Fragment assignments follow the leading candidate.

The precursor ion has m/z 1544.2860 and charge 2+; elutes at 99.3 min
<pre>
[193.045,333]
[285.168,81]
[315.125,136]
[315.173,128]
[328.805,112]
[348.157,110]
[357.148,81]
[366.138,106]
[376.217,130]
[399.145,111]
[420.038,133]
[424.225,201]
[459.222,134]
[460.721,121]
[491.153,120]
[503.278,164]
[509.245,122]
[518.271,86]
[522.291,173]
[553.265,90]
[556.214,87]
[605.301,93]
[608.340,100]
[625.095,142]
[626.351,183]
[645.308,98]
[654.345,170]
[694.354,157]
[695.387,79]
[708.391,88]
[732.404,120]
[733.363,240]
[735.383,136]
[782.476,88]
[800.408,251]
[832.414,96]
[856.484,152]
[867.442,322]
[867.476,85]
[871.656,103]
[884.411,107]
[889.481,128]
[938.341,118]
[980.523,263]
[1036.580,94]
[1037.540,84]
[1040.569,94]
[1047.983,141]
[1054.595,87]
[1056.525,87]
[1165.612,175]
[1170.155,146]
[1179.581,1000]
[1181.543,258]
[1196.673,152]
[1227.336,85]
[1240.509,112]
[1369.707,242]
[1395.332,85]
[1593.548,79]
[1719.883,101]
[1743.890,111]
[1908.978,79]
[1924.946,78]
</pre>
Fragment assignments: {"605.30": "y5", "733.36": "y6 +Q", "1179.58": "y10", "654.35": "b7", "867.44": "b9 +VN", "980.52": "b10 +L", "1037.54": "b11 +G", "1165.61": "b12 +Q", "1369.71": "b14 +GF", "1908.98": "b19", "735.38": "b8-H2O"}
Hits:
- LAADPSVVNLGQGFPDITLPSYVQEELSK [90%]
Mods: none | Elemental formula: C139H219N33O46 | Monoisotopic mass: 3086.5812 Da | Error: -7.7 ppm | Matched intensity: 30% | Bond coverage: 9 of 28 | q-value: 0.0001 | Protein: Kynurenine--oxoglutarate transaminase 3 (Kyat3, Q58FK9) | Taxon: Rattus norvegicus | Order not shown by the fragments: L1-V7, V8-N9, G13-F14, P15-L19, P20-V23, E25-K29

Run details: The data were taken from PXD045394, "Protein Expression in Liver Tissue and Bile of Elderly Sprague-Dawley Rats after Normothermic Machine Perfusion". The sample originates from Rattus norvegicus. Conditions of this sample: strain: Sprague-Dawley; material: liver tissue. Proteins were digested with trypsin. Instrument = impact II.